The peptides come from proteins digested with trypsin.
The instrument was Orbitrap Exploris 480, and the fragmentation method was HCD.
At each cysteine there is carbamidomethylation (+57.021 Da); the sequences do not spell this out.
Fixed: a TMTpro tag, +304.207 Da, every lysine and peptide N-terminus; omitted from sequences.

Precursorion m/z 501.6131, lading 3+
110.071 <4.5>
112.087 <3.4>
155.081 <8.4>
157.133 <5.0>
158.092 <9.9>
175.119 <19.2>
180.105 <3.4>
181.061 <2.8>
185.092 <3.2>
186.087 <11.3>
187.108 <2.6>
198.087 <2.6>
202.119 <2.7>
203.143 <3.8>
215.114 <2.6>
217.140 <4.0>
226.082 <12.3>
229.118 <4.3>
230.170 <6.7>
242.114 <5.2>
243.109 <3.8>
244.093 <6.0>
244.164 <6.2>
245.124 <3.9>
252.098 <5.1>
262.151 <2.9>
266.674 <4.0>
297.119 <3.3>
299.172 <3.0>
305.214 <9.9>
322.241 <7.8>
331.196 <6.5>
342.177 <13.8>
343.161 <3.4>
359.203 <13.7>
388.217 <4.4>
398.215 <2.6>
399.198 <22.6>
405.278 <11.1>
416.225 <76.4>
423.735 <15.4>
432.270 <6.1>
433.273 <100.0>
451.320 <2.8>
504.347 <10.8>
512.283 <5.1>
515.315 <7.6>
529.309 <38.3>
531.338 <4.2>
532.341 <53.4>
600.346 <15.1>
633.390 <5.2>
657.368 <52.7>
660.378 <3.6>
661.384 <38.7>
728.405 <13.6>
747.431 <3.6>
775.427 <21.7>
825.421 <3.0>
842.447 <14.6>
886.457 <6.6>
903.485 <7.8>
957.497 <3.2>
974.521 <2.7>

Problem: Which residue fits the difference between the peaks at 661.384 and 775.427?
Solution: A residue mass of 114.043, that of asparagine (N), matches the observed gap of 114.043.

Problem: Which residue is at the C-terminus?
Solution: R (arginine).

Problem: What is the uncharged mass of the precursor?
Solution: Multiplying (m/z − 1.00728) by 3 gives a neutral mass of 1501.817 Da.

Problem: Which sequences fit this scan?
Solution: QVENAGAIGPSR (firm)

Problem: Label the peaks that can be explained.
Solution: 112.087 -> immonium R-NH3 | 155.081 -> internal GP | 158.092 -> y1-NH3 | 175.119 -> y1 | 180.105 -> y3²⁺ | 185.092 -> internal PS | 186.087 -> internal NA | 226.082 -> internal EN-H2O | 229.118 -> internal VE | 242.114 -> internal GPS | 243.109 -> internal NAG | 244.093 -> internal EN | 245.124 -> y2-NH3 | 262.151 -> y2 | 299.172 -> internal GAIG | 305.214 -> intact tag | 342.177 -> y3-NH3 | 343.161 -> internal VEN | 359.203 -> y3 | 398.215 -> y4-H2O | 399.198 -> y4-NH3 | 405.278 -> a1 | 416.225 -> y4 | 433.273 -> b1 | 504.347 -> a2 | 512.283 -> y5-NH3 | 515.315 -> b2-NH3 | 529.309 -> y5 | 532.341 -> b2 | 600.346 -> y6 | 633.390 -> a3 | 657.368 -> y7 | 661.384 -> b3 | 728.405 -> y8 | 747.431 -> a4 | 775.427 -> b4 | 825.421 -> y9-NH3 | 842.447 -> y9 | 886.457 -> b6-NH3 | 903.485 -> b6 | 957.497 -> b7-NH3 | 974.521 -> b7

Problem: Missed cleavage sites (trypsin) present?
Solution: Count: 0.

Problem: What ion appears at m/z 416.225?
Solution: m/z 416.225, ion y4, the last 4 residues (GPSR), charge 1+.

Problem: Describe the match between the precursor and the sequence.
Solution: Theoretical m/z 501.6131; mass error +0.1 ppm.

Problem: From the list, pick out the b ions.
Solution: b1, b2, b3, b4, b6 and b7.